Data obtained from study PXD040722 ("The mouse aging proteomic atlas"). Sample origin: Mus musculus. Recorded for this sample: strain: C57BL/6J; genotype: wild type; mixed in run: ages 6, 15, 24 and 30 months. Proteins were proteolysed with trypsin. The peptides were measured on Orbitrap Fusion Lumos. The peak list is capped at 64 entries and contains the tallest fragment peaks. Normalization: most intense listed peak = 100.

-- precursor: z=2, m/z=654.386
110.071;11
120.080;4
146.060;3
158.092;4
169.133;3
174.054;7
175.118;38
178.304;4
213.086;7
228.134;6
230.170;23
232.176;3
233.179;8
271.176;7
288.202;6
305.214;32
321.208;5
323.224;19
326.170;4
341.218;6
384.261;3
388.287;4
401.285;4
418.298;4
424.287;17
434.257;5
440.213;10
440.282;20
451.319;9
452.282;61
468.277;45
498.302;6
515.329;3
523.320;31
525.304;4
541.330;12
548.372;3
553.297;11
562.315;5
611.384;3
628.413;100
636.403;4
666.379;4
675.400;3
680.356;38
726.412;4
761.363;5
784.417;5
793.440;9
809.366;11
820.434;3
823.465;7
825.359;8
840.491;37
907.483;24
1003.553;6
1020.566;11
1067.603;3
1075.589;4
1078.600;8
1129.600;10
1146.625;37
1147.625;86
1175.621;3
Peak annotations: 175.118: y1, 288.202: y2, 401.285: y3, 515.329: y4, 628.413: y5, 840.491: y7, 468.277: b1, 680.356: b3, 793.440: b4, 907.483: b5, 1020.566: b6, 158.092: y1-17, 271.176: y2-17, 384.261: y3-17, 498.302: y4-17, 611.384: y5-17, 726.412: y6-17, 823.465: y7-17, 440.282: a1, 213.086: internal-PD, 228.134: internal-LN, 326.170: internal-PDL, 341.218: internal-LNL, 440.213: internal-PDLN, 553.297: internal-PDLNL, 666.379: internal-PDLNLI, 305.214: cleaved tag
Best candidate: [TMTpro]-YPDLNLIR 80% or [TMTpro]-YPDLNLLR 15%
Mass alone cannot separate the I and L versions.
Observed mass: 1306.757 Da